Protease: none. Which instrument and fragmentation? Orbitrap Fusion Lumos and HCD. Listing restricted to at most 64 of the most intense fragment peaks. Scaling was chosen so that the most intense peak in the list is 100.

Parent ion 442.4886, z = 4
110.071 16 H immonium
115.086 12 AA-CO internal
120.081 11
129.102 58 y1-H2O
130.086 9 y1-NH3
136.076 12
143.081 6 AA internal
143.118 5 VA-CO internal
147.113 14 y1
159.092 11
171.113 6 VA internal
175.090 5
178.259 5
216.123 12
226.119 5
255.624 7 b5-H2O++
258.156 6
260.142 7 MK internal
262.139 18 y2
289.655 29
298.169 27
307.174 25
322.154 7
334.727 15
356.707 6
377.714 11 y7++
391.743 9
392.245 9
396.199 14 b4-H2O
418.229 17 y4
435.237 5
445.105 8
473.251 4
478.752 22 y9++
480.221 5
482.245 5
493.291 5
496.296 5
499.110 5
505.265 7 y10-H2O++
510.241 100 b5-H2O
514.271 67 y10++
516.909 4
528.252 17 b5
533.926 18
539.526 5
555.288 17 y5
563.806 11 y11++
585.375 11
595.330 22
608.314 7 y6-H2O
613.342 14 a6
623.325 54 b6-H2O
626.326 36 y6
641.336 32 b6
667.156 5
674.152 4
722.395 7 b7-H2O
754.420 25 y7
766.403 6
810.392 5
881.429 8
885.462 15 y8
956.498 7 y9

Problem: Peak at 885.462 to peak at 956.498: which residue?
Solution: The residue matching the gap of 71.036 is alanine (A), residue mass 71.037.

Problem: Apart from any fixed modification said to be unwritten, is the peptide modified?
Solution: No reportable modification.

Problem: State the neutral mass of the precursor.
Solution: 1765.925 Da, calculated as (m/z − 1.00728) × 4.

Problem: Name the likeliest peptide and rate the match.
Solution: EGARNIVAAMKAHGVDK
How sure: 0.99

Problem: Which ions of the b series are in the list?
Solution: b5 and b6.

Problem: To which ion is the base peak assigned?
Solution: m/z 510.241 is assigned as b5-H2O, that is, the first 5 residues (EGARN), charge 1+ after loss of water.

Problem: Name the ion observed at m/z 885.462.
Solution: It is y8 at m/z 885.462: the last 8 residues (MKAHGVDK), charge 1+.

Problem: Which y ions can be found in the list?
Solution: y1, y2, y4, y5, y6, y7, y8, y9, y10 and y11.